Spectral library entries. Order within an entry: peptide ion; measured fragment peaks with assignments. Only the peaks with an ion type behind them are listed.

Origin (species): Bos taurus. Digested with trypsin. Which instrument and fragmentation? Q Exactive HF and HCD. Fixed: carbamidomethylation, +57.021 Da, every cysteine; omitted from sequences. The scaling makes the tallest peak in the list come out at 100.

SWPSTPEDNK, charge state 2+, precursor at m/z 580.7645
147.113: 19 y1; 246.124: 66 a2; 261.156: 15 y2; 274.119: 43 b2; 343.162: 12 y6-H2O 2+; 444.210: 61 y8 2+; 602.279: 41 y5; 703.327: 14 y6;
790.355: 20 y7; 870.392: 7 y8-NH3; 887.408: 100 y8
P(correct): 0.99

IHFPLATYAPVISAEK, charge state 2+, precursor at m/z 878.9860
147.112: 12 y1; 223.155: 9 a2; 251.150: 88 b2; 282.181: 23 int PLA; 285.133: 9 int HF; 398.219: 100 b3; 434.223: 7 y4; 743.421: 17 y7;
814.474: 9 y8; 977.523: 11 y9; 1078.582: 8 y10; 1149.615: 9 y11; 1359.757: 63 y13; 1360.756: 67 y13 isotope; 1506.813: 20 y14; 1507.822: 22 y14 isotope
P(correct): 0.99